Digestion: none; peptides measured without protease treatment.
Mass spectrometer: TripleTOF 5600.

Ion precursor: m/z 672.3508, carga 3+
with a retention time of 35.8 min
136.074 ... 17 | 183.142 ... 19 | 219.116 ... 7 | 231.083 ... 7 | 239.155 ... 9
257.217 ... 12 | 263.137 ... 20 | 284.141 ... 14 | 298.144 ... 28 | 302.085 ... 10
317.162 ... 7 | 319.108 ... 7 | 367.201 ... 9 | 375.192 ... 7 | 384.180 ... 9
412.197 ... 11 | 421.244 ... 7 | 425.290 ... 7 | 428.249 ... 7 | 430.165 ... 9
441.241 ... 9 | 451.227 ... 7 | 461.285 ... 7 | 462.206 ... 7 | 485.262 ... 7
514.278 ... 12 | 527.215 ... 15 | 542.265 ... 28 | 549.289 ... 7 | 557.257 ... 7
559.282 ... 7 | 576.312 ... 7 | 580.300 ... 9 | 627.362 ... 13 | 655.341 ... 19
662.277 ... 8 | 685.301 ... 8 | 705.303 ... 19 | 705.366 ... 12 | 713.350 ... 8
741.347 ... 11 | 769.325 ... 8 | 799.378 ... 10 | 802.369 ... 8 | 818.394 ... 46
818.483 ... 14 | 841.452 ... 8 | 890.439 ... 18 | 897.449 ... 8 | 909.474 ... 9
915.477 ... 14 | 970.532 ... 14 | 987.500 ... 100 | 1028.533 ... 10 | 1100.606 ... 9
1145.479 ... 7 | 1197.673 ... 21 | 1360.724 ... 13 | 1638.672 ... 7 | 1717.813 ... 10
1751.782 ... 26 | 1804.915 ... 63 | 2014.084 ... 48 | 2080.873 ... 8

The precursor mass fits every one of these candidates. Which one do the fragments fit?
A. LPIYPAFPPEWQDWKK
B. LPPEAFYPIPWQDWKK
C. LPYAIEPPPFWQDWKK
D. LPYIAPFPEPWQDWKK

B = LPPEAFYPIPWQDWKK. The b and y ion matches total 4 for A, 12 for B, 4 for C and 6 for D.

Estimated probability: 99%
Peak annotations:
461.285  y3
576.312  y4
890.439  y6
987.500  y7
1100.606  y8
1197.673  y9
1360.724  y10
1804.915  y14
655.341  b6
818.394  b7
915.477  b8
1028.533  b9
559.282  y4-NH3
485.262  y7-H2O++
542.265  y8-NH3++
897.449  b8-H2O
183.142  a2
219.116  internal AF
284.141  internal PW
298.144  internal PEA
412.197  internal PWQ
430.165  internal WQD
527.215  internal PWQD
136.074  imm Y